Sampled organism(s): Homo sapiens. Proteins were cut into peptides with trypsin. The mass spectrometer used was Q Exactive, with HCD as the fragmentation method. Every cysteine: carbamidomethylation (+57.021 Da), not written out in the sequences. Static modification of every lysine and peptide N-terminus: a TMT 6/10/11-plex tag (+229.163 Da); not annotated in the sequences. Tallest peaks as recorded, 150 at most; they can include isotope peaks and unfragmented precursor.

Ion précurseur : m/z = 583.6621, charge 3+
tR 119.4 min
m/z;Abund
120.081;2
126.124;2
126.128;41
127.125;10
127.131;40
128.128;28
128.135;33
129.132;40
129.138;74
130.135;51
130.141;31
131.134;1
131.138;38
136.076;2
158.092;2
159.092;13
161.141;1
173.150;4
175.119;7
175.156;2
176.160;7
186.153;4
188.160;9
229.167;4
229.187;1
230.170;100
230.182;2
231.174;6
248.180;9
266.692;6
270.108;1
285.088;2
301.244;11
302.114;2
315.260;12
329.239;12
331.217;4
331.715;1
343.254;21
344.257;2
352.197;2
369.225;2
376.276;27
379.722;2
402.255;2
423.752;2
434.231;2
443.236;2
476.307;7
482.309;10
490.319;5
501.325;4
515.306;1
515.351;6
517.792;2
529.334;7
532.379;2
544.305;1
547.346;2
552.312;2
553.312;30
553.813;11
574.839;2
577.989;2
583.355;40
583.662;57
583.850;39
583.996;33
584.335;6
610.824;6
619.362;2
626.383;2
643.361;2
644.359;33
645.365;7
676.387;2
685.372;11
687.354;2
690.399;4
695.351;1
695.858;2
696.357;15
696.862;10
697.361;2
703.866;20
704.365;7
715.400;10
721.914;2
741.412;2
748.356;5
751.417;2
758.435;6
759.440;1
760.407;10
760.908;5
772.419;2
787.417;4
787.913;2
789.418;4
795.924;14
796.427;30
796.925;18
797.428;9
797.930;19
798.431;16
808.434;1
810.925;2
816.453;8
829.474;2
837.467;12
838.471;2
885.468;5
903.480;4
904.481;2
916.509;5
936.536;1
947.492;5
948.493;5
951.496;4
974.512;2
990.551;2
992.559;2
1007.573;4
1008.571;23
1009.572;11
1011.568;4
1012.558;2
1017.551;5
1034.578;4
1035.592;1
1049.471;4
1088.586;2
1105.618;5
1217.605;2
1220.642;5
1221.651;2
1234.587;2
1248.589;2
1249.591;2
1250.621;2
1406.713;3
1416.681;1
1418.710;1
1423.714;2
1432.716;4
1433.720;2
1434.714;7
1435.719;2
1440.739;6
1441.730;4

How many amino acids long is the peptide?
11 residues in total.

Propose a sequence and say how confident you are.
LWDATSANERK
Posterior probability: 99%
Close rivals: none in contention

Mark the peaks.
| m/z | ion |
|---|---|
| 230.170 | intact tag |
| 129.138 | reporter |
| 583.662 | p 3+ |
| 130.135 | reporter |
| 126.128 | reporter |
| 127.131 | reporter |
| 129.132 | reporter |
| 131.138 | reporter |
| 128.135 | reporter |
| 644.359 | b3 |
| 583.996 | p 3+ iso1 |
| 130.141 | reporter |
| 553.312 | y8 2+ |
| 128.128 | reporter |
| 376.276 | y1 |
| 343.254 | b1 |
| 703.866 | y10 2+ |
| 159.092 | Imm-W |
| 315.260 | a1 |
| 553.813 | y8 2+ iso1 |
| 127.125 | reporter |
| 715.400 | b4 |
| 816.453 | b5 |
| 704.365 | y10 2+ iso1 |
| 645.365 | b3 iso1 |
| 529.334 | b2 |
| 515.351 | y2-NH3 |
| 266.692 | y2 2+ |
| 758.435 | y4-NH3 |
| 584.335 | p 3+ iso2 |
| 610.824 | y9 2+ |
| 231.174 | intact tag iso1 |
| 1220.642 | y9 |
| 885.468 | b6-H2O |
| 916.509 | y6-NH3 |
| 1105.618 | y8 |
| 1017.551 | y7-NH3 |
| 903.480 | b6 |
| 1034.578 | y7 |
| 331.217 | y3 2+ |
| 1406.713 | y10 |
| 695.858 | y10-NH3 2+ iso1 |
| 532.379 | y2 |
| 577.989 | p-NH3 3+ |
| 1217.605 | b9 |
| 904.481 | b6 iso1 |
| 517.792 | y7 2+ |
| 379.722 | y4-NH3 2+ |
| 1088.586 | y8-NH3 |
| 423.752 | y5 2+ |
| 829.474 | y5-NH3 |
| 126.124 | reporter |
| 344.257 | b1 iso1 |
| 974.512 | b7 |
| 687.354 | b10 2+ |
| 1221.651 | y9 iso1 |
| 131.134 | reporter |
| 759.440 | y4-NH3 iso1 |
| 695.351 | y10-NH3 2+ |
| 544.305 | y8-H2O 2+ |
| 331.715 | y3 2+ iso1 |

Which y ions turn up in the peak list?
y1, y2, y3, y5, y7, y8, y9 and y10.

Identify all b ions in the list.
b1, b2, b3, b4, b5, b6, b7, b9 and b10.

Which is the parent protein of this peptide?
Apoptotic protease-activating factor 1 (APAF1, O14727), residues 769 to 779.

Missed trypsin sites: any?
1 missed: after R10.